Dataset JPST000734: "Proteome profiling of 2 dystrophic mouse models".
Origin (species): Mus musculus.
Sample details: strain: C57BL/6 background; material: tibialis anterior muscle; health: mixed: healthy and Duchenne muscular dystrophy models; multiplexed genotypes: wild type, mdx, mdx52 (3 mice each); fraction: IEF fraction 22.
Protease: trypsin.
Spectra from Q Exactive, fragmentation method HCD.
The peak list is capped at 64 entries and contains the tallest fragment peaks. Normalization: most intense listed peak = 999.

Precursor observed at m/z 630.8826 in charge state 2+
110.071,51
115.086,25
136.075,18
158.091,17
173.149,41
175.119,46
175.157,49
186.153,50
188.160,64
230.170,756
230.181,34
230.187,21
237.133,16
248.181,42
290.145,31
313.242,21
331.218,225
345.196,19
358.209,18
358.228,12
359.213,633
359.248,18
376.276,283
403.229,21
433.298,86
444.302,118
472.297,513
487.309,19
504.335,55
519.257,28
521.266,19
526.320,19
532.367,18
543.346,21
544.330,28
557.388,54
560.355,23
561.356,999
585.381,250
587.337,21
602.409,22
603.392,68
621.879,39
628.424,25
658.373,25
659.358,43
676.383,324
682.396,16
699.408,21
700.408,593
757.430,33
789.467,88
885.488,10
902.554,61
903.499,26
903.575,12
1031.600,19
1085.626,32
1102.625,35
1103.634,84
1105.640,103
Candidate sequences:
#1 [TMT6plex]-ELK[Succinyl]AGGK[TMT6plex]	about even
#2 [TMT6plex]-ELK[Succinyl]GAGK[TMT6plex]	about even
The order of two neighbouring residues is in doubt.
Observed mass: 1259.751 Da
Annotated peaks, taking the likeliest candidate: 230.170: cleaved tag; 331.218: a1; 359.213: b1; 359.248: y1-NH3; 376.276: y1; 433.298: y2; 444.302: a2; 472.297: b2; 543.346: y4-H2O; 544.330: y4-NH3; 561.356: y4; 621.879: p-H2O(2+); 682.396: b3-H2O; 700.408: b3; 789.467: y5; 885.488: b6; 902.554: y6